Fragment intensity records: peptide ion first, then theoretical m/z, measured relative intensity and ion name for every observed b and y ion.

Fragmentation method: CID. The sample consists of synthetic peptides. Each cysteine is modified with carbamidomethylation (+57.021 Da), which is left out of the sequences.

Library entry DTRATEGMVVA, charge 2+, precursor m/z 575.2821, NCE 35
<pre>
> 189.123:50 y2
> 288.192:30 y3
> 373.183:20 b3
> 419.232:10 y4
> 431.690:10 b8²⁺
> 444.220:40 b4
> 467.245:30 y9²⁺
> 476.254:20 y5
> 481.224:330 b9²⁺
> 517.769:160 y10²⁺
> 530.758:999 b10²⁺
> 545.268:40 b5
> 605.296:20 y6
> 674.310:30 b6
> 706.344:20 y7
> 731.332:10 b7
> 862.372:100 b8
> 933.482:60 y9
> 961.441:350 b9
</pre>

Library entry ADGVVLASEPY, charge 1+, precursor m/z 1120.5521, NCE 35
<pre>
> 442.230:70 b5
> 495.209:20 y4
> 555.314:70 b6
> 566.246:10 y5
> 626.351:130 b7
> 679.330:50 y6
> 713.383:50 b8
> 778.398:30 y7
> 842.425:999 b9
> 939.478:50 b10
</pre>

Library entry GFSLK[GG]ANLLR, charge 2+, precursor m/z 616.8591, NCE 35
<pre>
> 175.119:50 y1
> 205.097:20 b2
> 288.203:230 y2
> 292.129:80 b3
> 359.698:90 b6²⁺
> 401.287:140 y3
> 405.213:40 b4
> 414.756:170 y6²⁺
> 416.719:20 b7²⁺
> 471.298:490 y7²⁺
> 473.261:20 b8²⁺
> 514.814:759 y8²⁺
> 515.330:599 y4
> 529.803:10 b9²⁺
> 586.367:999 y5
> 588.348:440 y9²⁺
> 647.351:380 b5
> 718.388:230 b6
> 828.505:509 y6
> 832.431:80 b7
> 941.589:90 y7
> 945.515:180 b8
> 1028.621:90 y8
> 1058.599:200 b9
</pre>

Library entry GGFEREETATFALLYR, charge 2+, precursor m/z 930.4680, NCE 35
<pre>
> 338.182:40 y2
> 391.161:20 b4
> 451.266:100 y3
> 453.701:10 b8²⁺
> 489.220:20 b9²⁺
> 528.298:30 y9²⁺
> 539.744:30 b10²⁺
> 547.262:160 b5
> 564.350:90 y4
> 592.819:20 y10²⁺
> 613.278:50 b11²⁺
> 635.388:170 y5
> 648.796:120 b12²⁺
> 657.340:20 y11²⁺
> 676.305:130 b6
> 705.338:30 b13²⁺
> 735.391:999 y12²⁺
> 761.880:30 b14²⁺
> 782.456:160 y6
> 799.912:120 y13²⁺
> 805.348:440 b7
> 843.412:80 b15²⁺
> 873.446:160 y14²⁺
> 883.504:280 y7
> 901.957:100 y15²⁺
> 906.395:150 b8
> 954.541:260 y8
> 977.432:100 b9
> 1055.588:779 y9
> 1078.480:90 b10
> 1184.631:360 y10
> 1225.548:90 b11
> 1296.585:260 b12
> 1313.674:460 y11
> 1409.670:260 b13
> 1522.754:180 b14
> 1598.817:10 y13
> 1685.817:250 b15
</pre>

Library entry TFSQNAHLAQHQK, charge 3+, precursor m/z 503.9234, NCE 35
<pre>
> 249.123:80 b2
> 464.214:10 b4
> 523.778:20 y9²⁺
> 587.807:20 y10²⁺
> 631.323:999 y11²⁺
> 704.858:40 y12²⁺
</pre>

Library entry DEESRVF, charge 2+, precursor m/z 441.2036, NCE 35
<pre>
> 166.086:220 y1
> 245.077:440 b2
> 265.155:60 y2
> 358.664:110 b6²⁺
> 374.119:140 b3
> 383.690:20 y6²⁺
> 421.256:90 y3
> 461.151:20 b4
> 508.288:420 y4
> 617.253:80 b5
> 637.330:999 y5
> 716.321:350 b6
</pre>

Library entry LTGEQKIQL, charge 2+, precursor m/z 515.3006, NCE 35
<pre>
> 215.139:270 b2
> 260.160:150 y2
> 272.160:50 b3
> 315.203:40 y5²⁺
> 373.245:60 y3
> 379.724:20 y6²⁺
> 385.724:30 b7²⁺
> 401.203:340 b4
> 408.235:50 y7²⁺
> 449.753:999 b8²⁺
> 458.759:480 y8²⁺
> 501.340:170 y4
> 529.262:100 b5
> 629.398:320 y5
> 657.357:110 b6
> 758.441:70 y6
> 770.441:639 b7
> 815.462:939 y7
> 898.499:210 b8
> 916.510:110 y8
</pre>

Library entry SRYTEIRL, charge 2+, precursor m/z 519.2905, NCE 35
<pre>
> 244.140:60 b2
> 288.203:280 y2
> 375.693:20 b6²⁺
> 401.287:989 y3
> 407.204:10 b3
> 453.743:310 b7²⁺
> 475.775:20 y7²⁺
> 508.251:50 b4
> 530.330:30 y4
> 631.377:80 y5
> 637.294:999 b5
> 750.378:120 b6
> 794.441:200 y6
</pre>

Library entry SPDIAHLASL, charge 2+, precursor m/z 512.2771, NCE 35
<pre>
> 185.092:100 b2
> 219.134:559 y2
> 290.171:50 y3
> 300.119:220 b3
> 311.153:10 b6²⁺
> 367.695:90 b7²⁺
> 403.255:270 y4
> 413.203:190 b4
> 420.235:40 y8²⁺
> 446.730:689 b9²⁺
> 468.761:410 y9²⁺
> 484.240:290 b5
> 540.314:120 y5
> 611.351:420 y6
> 621.299:190 b6
> 724.435:150 y7
> 734.383:190 b7
> 805.420:999 b8
> 839.462:280 y8
> 892.452:340 b9
</pre>

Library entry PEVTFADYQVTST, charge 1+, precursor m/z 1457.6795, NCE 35
<pre>
> 427.219:10 b4
> 535.272:10 y5
> 574.287:50 b5
> 645.324:110 b6
> 698.336:20 y6
> 760.351:420 b7
> 813.362:10 y7
> 884.400:30 y8
> 923.415:220 b8
> 1031.468:40 y9
> 1051.473:529 b9
> 1132.516:320 y10
> 1150.542:999 b10
> 1231.584:10 y11
> 1251.589:460 b11
> 1338.621:340 b12
</pre>

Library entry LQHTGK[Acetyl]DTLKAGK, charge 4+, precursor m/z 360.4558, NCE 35
<pre>
> 275.171:30 y3
> 346.186:20 b9³⁺
> 366.716:20 y7²⁺
> 379.209:40 b3
> 388.884:20 b10³⁺
> 403.266:60 y4
> 411.709:50 b7²⁺
> 412.563:60 b11³⁺
> 431.570:999 b12³⁺
> 442.577:230 y12³⁺
> 451.769:70 y8²⁺
> 462.233:30 b8²⁺
> 480.257:160 b4
> 516.350:20 y5
> 518.775:10 b9²⁺
> 530.803:70 y10²⁺
> 582.822:10 b10²⁺
> 599.333:10 y11²⁺
> 617.398:10 y6
> 732.425:10 y7
</pre>

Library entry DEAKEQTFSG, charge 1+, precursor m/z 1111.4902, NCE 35
<pre>
> 316.114:20 b3
> 444.209:70 b4
> 539.246:20 y5
> 573.251:290 b5
> 668.289:10 y6
> 701.310:330 b6
> 796.384:250 y7
> 802.358:360 b7
> 867.421:719 y8
> 949.426:999 b8
> 996.463:410 y9
> 1036.458:659 b9
</pre>